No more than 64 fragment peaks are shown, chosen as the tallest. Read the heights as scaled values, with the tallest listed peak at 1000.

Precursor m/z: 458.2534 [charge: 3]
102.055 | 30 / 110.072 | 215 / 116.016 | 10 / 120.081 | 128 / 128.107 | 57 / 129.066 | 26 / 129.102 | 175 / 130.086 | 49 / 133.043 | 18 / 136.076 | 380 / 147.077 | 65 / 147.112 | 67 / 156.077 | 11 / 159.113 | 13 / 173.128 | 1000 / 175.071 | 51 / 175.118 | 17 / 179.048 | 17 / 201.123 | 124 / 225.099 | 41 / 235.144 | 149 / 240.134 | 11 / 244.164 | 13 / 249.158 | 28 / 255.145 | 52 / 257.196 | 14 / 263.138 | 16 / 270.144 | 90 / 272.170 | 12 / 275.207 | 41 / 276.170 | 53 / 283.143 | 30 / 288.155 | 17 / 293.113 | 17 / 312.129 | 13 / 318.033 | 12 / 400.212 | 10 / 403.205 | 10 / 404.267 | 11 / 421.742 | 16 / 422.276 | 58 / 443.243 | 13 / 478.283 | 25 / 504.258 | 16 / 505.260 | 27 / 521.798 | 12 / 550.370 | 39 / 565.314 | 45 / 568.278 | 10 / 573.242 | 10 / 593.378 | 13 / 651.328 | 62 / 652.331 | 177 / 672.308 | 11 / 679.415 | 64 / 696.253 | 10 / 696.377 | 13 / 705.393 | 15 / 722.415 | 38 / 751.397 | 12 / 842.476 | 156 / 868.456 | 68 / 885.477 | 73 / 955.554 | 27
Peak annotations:
147.112,y1 +K
275.207,y2 +K
422.276,y3 +F
593.378,y4 +K(carb)
722.415,y5 +E
885.477,y6 +Y
443.243,y6^2
201.123,b2 +SL
288.155,b3 +S
651.328,b6 +SIY
129.102,y1-H2O
130.086,y1-NH3
257.196,y2-H2O
404.267,y3-H2O
705.393,y5-NH3
868.456,y6-NH3
270.144,b3-H2O
173.128,a2
147.077,internal-SS-CO
175.071,internal-SS
276.170,internal-FK
293.113,internal-YE
102.055,imm E
120.081,imm F
136.076,imm Y
Potential peptides:
1. SLSSIYEK(carb)FKK | 0.35
2. (carb)-SLSSIYEKFKK | 0.25
The peaks do not settle the modification site.

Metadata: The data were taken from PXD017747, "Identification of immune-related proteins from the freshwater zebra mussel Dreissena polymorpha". The sample was taken from Dreissena polymorpha. Cleavage enzyme: trypsin. The experiment used Q Exactive HF as its mass spectrometer.